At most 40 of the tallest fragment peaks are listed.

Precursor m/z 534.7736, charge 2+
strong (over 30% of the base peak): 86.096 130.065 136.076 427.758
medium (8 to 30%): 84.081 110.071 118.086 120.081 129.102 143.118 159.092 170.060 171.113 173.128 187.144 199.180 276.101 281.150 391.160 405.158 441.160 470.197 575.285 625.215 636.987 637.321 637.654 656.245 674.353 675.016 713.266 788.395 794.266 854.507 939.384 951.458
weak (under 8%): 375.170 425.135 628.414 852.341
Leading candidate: SIM(ox)QVVNYV
Conf.: 99%
Modified residues: oxidation on M3; Molecular formula: C47H77N11O15S; Theoretical neutral mass: 1067.5321 Da; Matched intensity: 29%; Cleavages seen: 4 of 8; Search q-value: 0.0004; Residues the ladder does not order: S1-V5
Ions assigned: imm(L/I) 86.096 | y1 118.086 | imm(Y) 136.076 | a2 173.128 | y2 281.150 | int. M(ox)QV 375.170 | b5 575.285 | b6 674.353 | b7 788.395 | b8 951.458

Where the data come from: Species: Homo sapiens. Sample details: run type: fraction series; strain: SK-N-MC expressing HLA-A*02:01; material: cells; health: Ewing sarcoma; treatment: interferon gamma; dose: 100 IU/mL; time: 24 h; extract: HLA class I peptides (bb7.2 immunoprecipitation); fraction: 7. The experiment did not involve protease digestion of the sample. Setup: Orbitrap Fusion, HCD.